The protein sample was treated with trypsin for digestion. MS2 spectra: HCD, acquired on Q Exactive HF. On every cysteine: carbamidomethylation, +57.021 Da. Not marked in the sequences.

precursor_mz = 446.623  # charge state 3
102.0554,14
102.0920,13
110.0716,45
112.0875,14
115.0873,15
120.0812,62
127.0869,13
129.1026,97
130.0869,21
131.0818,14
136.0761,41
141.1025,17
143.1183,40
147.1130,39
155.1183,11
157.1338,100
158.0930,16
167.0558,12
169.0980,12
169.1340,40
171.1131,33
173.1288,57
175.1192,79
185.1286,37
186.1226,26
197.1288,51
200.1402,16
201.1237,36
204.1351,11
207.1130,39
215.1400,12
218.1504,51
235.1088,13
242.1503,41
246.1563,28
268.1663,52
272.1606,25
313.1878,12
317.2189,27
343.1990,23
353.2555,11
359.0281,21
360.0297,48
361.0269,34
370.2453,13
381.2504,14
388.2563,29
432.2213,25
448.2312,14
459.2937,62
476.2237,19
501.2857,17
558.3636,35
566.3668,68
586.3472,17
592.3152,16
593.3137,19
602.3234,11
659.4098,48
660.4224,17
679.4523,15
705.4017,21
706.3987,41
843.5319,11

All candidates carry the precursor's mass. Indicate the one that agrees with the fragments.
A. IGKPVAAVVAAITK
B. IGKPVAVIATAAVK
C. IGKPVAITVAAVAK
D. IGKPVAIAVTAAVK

C
Matched b and y ions by option: 4 for A, 6 for B, 11 for C and 8 for D.

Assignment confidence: secure, 99%
Identified fragments: 129.1026 [y(1)-H2O]; 130.0869 [y(1)-NH3]; 141.1025 [b(3)-H2O²⁺]; 143.1183 [a(2)]; 147.1130 [y(1)]; 171.1131 [b(2)]; 200.1402 [y(2)-H2O]; 201.1237 [y(2)-NH3]; 218.1504 [y(2)]; 242.1503 [internal VAA]; 268.1663 [internal PVA]; 272.1606 [internal TVA]; 313.1878 [internal AAVA]; 317.2189 [y(3)]; 343.1990 [internal TVAA]; 370.2453 [y(4)-H2O]; 381.2504 [internal PVAI]; 388.2563 [y(4)]; 459.2937 [y(5)]; 558.3636 [y(6)]; 566.3668 [b(6)]; 659.4098 [y(7)]; 679.4523 [b(7)]; 843.5319 [y(9)]